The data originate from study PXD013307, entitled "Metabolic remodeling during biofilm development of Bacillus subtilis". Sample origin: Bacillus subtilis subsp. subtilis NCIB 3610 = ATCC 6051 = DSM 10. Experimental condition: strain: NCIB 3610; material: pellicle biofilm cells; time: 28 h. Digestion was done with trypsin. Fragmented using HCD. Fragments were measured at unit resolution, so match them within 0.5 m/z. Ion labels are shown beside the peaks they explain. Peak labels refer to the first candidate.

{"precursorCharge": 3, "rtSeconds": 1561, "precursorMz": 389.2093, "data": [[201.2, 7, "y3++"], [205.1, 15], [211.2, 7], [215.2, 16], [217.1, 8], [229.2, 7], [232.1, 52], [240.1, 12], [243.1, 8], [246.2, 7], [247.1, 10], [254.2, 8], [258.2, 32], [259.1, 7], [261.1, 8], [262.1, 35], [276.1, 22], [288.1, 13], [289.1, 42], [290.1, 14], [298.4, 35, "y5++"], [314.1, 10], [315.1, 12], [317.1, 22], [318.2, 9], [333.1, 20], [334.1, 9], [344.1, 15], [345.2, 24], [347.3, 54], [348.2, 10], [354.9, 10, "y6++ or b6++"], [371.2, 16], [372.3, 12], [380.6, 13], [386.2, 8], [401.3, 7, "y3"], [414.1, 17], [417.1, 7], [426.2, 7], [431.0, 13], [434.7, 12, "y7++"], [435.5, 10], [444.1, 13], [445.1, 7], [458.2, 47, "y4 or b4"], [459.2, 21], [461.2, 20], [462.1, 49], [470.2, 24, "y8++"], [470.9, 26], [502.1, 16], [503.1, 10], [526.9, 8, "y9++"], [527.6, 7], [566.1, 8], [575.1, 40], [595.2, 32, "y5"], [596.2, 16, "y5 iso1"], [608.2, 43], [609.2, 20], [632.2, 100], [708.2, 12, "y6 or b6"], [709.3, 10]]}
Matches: {"IIAC[Carbamidomethyl]LHGPER": "99%"}
Mods: carbamidomethylation on C4
Theoretical neutral mass: 1164.6074 Da
Mass error: -1.1 ppm
Backbone bonds with an ion: 5 of 9
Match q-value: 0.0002
Source protein: Transcription repressor NadR (nadR, P39667)
Protein positions: 80-89
Taxon: Bacillus subtilis
Neutral mass: 1164.606 Da